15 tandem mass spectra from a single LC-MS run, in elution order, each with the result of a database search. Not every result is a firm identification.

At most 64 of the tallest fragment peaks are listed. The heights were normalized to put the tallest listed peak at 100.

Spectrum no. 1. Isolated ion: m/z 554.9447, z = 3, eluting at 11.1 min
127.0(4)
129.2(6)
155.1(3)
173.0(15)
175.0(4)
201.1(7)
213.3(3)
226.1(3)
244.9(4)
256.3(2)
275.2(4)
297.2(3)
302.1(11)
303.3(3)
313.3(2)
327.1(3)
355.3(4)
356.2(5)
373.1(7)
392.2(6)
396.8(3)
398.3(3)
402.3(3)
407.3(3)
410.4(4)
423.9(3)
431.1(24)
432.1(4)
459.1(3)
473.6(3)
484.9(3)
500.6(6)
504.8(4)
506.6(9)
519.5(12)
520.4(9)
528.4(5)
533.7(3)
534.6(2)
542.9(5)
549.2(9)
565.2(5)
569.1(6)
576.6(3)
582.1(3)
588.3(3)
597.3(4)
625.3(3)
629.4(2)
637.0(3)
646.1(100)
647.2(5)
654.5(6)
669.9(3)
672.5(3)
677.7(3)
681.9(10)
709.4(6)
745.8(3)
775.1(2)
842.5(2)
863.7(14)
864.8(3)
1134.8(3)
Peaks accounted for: y8 at 863.7; y13²⁺ at 646.1; y13³⁺ at 431.1; b2 +GD at 173.0; b3 +E at 302.1; b4 +A at 373.1; b16³⁺ at 506.6; b2-H2O at 155.1; b12-H2O²⁺ at 519.5; precursor-H2O³⁺ at 549.2; y8 M+1 at 864.8
Suggested sequence: GDEAPGATTPASHRAPK (prob. 0.90)
Formula: C69H111N23O25; Theoretical neutral mass: 1661.8121 Da; Share of listed intensity explained: 50%; Bond coverage: 5 of 16; Stretches of unproven order: G1-D2, P5-T9, P10-P16

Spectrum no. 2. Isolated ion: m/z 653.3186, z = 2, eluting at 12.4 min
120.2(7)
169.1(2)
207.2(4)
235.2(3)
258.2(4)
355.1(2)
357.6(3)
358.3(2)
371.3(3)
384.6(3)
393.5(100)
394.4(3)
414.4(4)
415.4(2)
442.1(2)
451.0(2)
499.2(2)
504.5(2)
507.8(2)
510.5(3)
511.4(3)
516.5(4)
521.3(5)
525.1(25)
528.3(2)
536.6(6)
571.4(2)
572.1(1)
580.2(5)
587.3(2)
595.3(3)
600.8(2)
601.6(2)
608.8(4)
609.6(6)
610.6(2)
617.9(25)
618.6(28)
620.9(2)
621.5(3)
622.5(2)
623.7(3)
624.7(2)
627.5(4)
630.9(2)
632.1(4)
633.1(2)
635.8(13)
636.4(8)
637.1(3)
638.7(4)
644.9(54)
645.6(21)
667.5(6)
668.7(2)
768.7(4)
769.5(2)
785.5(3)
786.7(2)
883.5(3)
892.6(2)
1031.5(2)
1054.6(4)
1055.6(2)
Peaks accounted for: y3 +PAA at 258.2; y4 +R at 414.4; y6 +GR at 627.5; y8 +TG at 785.5; y8²⁺ at 393.5; y9²⁺ +D at 451.0; b2 +FS at 235.2; b5 +GND at 521.3; b9 at 892.6; b10²⁺ +R at 525.1; y7-NH3 at 667.5; y9-NH3 at 883.5; y11-NH3 at 1054.6; a2 at 207.2; y7-NH3 M+1 at 668.7; y11-NH3 M+1 at 1055.6
Suggested sequence: FSGNDTGGRRPAA (prob. 0.99)
Formula: C53H84N20O19; Theoretical neutral mass: 1304.6222 Da; Share of listed intensity explained: 40%; Bond coverage: 6 of 12; Taxon: Methylorubrum extorquens; Stretches of unproven order: F1-S2, G3-N4, T6-G7, G8-R9, P11-A13

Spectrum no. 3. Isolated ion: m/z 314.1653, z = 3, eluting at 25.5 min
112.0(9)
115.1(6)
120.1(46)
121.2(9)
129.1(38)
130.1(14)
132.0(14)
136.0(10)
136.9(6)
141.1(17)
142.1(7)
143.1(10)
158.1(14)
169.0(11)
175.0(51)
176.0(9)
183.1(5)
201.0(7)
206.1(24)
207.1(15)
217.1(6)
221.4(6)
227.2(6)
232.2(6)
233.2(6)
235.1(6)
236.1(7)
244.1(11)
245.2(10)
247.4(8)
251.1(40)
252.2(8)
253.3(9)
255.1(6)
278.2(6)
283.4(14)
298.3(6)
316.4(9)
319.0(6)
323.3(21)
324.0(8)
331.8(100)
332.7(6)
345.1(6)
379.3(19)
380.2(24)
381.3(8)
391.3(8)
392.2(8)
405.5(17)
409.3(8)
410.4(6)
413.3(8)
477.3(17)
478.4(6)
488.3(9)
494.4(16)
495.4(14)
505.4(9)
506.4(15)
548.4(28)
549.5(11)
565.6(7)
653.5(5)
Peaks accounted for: y1 +R at 175.0; y3 +YR at 494.4; y4²⁺ +A at 283.4; y5²⁺ +P at 331.8; y6²⁺ +F at 405.5; y1-NH3 at 158.1; y3-NH3 at 477.3; a2 at 251.1; imm. F at 120.1; imm. Y at 136.0; y3-NH3 M+1 at 478.4
Suggested sequence: MFPAYRR (prob. 0.80); or something unlisted (prob. 0.20)

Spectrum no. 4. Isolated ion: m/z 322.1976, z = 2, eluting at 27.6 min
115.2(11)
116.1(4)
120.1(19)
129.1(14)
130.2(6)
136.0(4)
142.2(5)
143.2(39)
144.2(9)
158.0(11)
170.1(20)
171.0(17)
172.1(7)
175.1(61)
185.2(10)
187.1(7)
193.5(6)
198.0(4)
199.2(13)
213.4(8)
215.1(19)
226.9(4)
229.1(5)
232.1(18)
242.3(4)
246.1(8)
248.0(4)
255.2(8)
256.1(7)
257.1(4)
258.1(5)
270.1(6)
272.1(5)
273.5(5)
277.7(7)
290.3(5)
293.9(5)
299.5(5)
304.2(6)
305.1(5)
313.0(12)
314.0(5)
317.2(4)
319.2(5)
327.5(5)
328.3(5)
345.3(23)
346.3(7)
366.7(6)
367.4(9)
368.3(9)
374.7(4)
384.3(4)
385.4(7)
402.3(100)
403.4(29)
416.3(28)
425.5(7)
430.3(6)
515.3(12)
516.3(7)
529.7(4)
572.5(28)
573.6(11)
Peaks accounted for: y1 +R at 175.1; y2 +G at 232.1; y3 +L at 345.3; y4 +G at 402.3; y5 +L at 515.3; b2 +AG at 129.1; y2-NH3 at 215.1; y4 M+1 at 403.4
Suggested sequence: AGLGLGR (prob. 0.60); or AGLGGLR (prob. 0.30)
More than one sequence is compatible with the scan.

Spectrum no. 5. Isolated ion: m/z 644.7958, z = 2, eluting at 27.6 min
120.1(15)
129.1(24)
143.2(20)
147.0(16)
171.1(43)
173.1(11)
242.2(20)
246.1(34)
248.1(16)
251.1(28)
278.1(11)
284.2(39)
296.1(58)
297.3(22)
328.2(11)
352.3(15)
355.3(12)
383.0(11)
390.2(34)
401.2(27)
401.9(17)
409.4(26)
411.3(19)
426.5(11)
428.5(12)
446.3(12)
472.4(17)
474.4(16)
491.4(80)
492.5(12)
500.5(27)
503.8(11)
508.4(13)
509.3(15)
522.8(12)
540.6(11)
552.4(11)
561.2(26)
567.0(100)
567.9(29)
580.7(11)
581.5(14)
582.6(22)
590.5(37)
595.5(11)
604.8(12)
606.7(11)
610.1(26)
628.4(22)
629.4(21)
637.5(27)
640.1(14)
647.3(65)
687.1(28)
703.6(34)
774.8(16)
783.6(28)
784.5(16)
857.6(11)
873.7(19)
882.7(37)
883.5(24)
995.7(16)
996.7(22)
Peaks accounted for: none
Suggested sequence: unidentified

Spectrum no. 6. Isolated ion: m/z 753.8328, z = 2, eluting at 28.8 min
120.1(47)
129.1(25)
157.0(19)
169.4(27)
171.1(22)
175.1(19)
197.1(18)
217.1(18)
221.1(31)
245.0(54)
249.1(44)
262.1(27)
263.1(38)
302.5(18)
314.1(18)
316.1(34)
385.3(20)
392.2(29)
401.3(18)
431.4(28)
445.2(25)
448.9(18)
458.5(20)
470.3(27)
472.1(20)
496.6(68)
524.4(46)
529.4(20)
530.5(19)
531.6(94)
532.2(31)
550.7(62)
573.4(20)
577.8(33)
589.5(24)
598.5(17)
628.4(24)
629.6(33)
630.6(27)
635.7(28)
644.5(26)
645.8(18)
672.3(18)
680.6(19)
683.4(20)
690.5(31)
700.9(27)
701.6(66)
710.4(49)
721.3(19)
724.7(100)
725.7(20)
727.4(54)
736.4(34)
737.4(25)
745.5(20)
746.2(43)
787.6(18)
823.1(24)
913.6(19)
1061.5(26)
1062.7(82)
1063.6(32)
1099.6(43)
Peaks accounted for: none
Suggested sequence: no confident match

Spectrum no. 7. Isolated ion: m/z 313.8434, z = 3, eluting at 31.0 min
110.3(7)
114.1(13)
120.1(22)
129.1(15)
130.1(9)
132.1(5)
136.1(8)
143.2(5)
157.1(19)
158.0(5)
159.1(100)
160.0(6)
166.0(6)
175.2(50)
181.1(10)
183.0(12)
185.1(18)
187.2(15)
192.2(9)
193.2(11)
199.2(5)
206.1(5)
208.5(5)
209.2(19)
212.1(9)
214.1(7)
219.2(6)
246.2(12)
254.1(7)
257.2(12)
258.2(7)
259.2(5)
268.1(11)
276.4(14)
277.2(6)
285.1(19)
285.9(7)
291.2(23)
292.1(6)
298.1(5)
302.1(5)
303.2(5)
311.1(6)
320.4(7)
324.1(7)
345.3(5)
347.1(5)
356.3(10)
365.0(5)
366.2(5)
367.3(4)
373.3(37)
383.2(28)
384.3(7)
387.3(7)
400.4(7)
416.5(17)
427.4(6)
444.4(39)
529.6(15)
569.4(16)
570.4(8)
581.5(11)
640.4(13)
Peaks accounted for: y1 +R at 175.2; y2 +A at 246.2; y3²⁺ +H at 192.2; y4 +W at 569.4; y5 +A at 640.4; b2 +SV at 187.2; y4²⁺ or y7³⁺ at 285.1; b7²⁺ or y3 at 383.2; imm. W at 159.1; y4 M+1 at 570.4
Suggested sequence: SVLAWHAR (prob. 0.90)
Formula: C43H66N14O10; Theoretical neutral mass: 938.5086 Da; Share of listed intensity explained: 33%; Bond coverage: 6 of 7; Stretches of unproven order: S1-V2

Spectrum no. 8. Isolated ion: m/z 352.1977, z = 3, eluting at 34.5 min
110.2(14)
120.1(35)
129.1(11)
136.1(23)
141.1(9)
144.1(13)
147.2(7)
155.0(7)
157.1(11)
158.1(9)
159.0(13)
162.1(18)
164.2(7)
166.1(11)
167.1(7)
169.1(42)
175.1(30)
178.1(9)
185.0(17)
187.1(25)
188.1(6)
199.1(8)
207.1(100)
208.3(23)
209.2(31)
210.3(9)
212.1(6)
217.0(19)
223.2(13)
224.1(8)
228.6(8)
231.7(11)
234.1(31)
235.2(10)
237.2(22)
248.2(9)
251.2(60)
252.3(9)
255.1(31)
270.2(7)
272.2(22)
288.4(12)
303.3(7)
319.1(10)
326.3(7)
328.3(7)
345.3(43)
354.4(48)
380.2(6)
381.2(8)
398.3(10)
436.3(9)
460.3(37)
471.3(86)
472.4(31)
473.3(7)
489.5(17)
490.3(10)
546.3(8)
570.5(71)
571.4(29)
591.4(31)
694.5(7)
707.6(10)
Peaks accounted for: y1 +R at 175.1; y2 +P at 272.2; y5 +GAA at 471.3; y6 +V at 570.5; y7 +H at 707.6; y7²⁺ at 354.4; y3-NH3 at 326.3; b2-H2O at 217.0; a2 at 207.1; imm. H at 110.2; imm. F at 120.1; y5 M+1 at 472.4; y6 M+1 at 571.4
Suggested sequence: SFLHVGAAPR (prob. 0.70); or something unlisted (prob. 0.30)

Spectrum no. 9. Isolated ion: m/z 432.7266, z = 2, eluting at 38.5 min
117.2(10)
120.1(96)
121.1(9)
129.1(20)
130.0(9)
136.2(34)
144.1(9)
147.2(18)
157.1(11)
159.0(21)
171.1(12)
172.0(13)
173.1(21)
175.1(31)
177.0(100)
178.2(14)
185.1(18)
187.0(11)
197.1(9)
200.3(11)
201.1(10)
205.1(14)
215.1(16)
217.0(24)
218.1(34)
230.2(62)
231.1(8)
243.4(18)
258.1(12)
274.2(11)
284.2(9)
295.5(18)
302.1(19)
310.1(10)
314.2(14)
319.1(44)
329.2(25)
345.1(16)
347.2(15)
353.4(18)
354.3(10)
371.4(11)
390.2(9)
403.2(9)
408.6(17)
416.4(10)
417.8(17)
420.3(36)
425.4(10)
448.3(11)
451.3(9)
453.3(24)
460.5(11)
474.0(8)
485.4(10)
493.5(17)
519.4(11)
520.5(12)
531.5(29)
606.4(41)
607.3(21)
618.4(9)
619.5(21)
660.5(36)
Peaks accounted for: y1 +K at 147.2; y2 +A at 218.1; y3 +E at 347.2; y4 +L at 460.5; y5 +A at 531.5; y6 +E at 660.5; b2 +GF at 205.1; b2-H2O at 187.0; a2 at 177.0; imm. F at 120.1
Suggested sequence: GFEALEAK (prob. 0.90)
Formula: C39H61N9O13; Theoretical neutral mass: 863.4389 Da; Share of listed intensity explained: 29%; Bond coverage: 6 of 7; Taxon: Methylorubrum extorquens; Stretches of unproven order: G1-F2

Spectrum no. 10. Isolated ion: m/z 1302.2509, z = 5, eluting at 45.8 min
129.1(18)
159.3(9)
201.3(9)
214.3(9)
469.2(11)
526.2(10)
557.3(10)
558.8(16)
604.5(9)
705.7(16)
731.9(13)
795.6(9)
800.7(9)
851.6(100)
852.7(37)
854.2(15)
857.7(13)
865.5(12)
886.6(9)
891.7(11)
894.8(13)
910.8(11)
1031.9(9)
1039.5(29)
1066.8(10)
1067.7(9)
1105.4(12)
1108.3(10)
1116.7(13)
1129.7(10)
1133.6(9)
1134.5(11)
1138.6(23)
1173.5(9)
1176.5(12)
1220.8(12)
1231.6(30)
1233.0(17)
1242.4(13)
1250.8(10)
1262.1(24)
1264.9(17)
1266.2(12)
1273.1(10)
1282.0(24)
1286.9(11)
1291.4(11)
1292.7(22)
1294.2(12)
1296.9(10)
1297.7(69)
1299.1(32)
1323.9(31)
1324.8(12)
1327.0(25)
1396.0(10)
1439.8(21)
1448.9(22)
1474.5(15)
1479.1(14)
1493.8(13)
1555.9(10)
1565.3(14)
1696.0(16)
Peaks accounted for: none
Suggested sequence: not identified

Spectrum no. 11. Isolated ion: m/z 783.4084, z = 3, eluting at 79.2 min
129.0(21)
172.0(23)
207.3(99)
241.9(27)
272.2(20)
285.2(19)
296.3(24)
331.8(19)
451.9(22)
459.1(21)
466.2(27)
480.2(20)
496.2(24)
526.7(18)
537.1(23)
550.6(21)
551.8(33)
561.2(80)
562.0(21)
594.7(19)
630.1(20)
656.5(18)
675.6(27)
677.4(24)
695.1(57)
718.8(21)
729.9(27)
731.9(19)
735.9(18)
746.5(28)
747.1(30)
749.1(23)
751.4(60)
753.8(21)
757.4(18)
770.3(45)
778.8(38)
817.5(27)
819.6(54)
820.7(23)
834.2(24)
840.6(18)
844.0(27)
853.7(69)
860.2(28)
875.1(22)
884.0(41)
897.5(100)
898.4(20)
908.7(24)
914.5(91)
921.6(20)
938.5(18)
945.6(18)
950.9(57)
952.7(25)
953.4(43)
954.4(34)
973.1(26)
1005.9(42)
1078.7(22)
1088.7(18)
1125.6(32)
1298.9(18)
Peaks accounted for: none
Suggested sequence: unknown

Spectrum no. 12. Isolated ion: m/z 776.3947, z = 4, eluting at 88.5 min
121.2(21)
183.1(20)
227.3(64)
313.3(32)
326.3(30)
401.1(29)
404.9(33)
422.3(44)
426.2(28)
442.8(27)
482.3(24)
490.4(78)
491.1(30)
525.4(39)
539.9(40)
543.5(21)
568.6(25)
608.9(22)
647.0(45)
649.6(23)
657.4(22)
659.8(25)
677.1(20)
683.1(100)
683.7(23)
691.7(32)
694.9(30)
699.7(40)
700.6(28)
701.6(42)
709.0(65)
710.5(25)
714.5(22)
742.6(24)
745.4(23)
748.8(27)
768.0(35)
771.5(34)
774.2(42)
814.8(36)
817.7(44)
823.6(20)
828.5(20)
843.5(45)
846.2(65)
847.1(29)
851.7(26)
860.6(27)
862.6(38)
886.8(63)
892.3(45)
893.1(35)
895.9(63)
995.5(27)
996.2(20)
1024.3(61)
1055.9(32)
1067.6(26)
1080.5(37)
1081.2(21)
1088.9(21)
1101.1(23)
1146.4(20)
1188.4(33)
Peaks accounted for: y10 at 1055.9; y15²⁺ at 774.2; y16²⁺ +S at 817.7; y17²⁺ +G at 846.2; y18²⁺ +V at 895.9; y20²⁺ +EA at 995.5; y24²⁺ at 1188.4; y27³⁺ +PMA at 892.3; b2 +LL at 227.3; b6 at 657.4; y8-NH3 at 828.5; b7-H2O at 710.5
Suggested sequence: LLMAPMAVTGQEAVGSMGSDTPLSALSDKPK (prob. 0.90)
Formula: C132H224N34O45S3; Theoretical neutral mass: 3101.5447 Da; Share of listed intensity explained: 22%; Bond coverage: 10 of 30; Stretches of unproven order: M3-A4, P5-M6, V8-Q11, E12-A13, M17-T21, P22-K31

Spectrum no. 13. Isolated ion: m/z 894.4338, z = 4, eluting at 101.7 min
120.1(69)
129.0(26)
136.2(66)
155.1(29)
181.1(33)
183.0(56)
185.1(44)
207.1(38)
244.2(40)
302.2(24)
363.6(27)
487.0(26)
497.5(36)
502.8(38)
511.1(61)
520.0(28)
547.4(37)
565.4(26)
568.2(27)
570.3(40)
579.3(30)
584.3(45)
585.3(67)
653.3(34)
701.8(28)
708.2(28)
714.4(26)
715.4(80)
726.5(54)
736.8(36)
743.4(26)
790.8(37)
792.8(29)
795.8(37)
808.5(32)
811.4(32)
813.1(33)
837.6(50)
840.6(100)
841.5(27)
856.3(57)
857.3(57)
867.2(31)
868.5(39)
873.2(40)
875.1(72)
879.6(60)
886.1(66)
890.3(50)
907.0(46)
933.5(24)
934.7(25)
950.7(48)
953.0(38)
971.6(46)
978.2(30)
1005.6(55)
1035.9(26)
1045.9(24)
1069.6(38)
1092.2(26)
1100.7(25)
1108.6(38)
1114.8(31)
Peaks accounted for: none
Suggested sequence: unassigned

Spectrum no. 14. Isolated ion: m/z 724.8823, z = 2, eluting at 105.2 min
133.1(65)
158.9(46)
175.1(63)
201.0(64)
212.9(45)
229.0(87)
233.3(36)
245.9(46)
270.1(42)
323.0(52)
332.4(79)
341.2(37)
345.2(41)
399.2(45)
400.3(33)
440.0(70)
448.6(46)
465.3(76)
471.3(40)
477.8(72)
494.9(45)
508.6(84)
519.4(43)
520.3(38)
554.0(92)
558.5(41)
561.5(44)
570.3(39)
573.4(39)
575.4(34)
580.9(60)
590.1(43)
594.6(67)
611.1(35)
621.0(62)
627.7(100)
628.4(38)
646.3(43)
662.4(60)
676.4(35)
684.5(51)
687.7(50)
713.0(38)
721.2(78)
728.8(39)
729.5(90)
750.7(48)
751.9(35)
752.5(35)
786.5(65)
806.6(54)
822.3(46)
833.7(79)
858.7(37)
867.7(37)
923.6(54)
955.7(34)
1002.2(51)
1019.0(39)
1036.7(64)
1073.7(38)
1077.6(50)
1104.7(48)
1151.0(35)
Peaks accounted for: y1 +R at 175.1; y10 at 1104.7; b2 +MN at 245.9; b3 +V at 345.2; b6 +GIL at 628.4
Suggested sequence: MNVGILEALFADR (prob. 0.65); or something unlisted (prob. 0.35)

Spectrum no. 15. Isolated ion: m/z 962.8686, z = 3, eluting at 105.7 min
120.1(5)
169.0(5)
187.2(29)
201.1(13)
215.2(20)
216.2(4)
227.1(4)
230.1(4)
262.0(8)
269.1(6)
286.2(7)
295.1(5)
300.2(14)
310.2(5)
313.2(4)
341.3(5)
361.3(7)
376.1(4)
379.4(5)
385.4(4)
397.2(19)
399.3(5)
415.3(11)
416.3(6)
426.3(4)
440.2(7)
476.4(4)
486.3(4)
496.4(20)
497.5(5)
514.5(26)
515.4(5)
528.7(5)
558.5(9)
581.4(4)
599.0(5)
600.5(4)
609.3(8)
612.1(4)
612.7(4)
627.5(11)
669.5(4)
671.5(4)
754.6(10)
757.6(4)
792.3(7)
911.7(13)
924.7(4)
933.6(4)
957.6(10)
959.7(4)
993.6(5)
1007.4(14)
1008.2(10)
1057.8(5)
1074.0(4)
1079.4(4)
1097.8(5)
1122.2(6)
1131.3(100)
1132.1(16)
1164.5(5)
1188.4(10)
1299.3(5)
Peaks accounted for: none
Suggested sequence: no peptide assigned

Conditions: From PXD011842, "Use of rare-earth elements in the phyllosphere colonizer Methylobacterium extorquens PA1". Organism(s): Methylorubrum extorquens PA1. Recorded for this sample: strain: PA1; material: bacterial cells. The proteins underwent trypsin digestion. The instrument was Orbitrap Fusion, and the fragmentation method was HCD. Fragment tolerance: 0.5 m/z.